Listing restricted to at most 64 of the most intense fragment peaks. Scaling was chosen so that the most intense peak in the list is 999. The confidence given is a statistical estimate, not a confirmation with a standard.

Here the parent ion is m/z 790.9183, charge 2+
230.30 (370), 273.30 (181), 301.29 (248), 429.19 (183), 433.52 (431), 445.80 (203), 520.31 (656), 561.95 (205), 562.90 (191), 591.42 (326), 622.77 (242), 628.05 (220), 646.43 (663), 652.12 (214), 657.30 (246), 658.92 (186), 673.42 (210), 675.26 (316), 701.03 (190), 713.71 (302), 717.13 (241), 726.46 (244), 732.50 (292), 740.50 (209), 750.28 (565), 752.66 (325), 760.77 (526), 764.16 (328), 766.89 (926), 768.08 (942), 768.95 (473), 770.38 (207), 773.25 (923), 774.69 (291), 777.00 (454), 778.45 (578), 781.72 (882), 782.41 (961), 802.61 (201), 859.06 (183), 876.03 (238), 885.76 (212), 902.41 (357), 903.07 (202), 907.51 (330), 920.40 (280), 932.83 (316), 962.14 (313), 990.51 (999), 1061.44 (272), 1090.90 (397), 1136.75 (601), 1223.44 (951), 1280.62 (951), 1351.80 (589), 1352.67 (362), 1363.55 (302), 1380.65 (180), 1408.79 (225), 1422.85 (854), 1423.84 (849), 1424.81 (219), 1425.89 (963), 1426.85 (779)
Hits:
#1 (tmt)-AGSSEQSNASGK(tmt): 99%
PTMs: a TMT 6/10/11-plex tag on the N-terminus and a TMT 6/10/11-plex tag on K12
Chemical formula: C58[13C]8H111N17[15N]2O25
Calculated monoisotopic mass: 1579.8208 Da
Precursor error: +0.8 ppm
Matched intensity: 25%
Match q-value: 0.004
Organism: Mus musculus
Precursor neutral mass: 1579.822 Da
Peaks accounted for:
273.30 a1
301.29 b1
433.52 y2
520.31 y3
591.42 y4
781.72 precursor-H2O++
920.40 y7
990.51 b8
1061.44 b9
1136.75 y9
1223.44 y10
1280.62 y11

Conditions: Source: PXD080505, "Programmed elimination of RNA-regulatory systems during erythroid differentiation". Organisms in this study: Homo sapiens and Mus musculus. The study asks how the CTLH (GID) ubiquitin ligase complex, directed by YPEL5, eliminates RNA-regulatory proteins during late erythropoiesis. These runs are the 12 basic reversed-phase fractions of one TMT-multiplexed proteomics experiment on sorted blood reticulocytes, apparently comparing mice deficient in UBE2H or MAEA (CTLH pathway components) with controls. Sample details: material: sorted blood reticulocytes; method: TMT multiplexed, SPS-MS3 with FAIMS; fraction: BPRP fraction 10. The enzyme used for digestion was trypsin. Fragmentation: CID. Fragment tolerance: 0.5 m/z.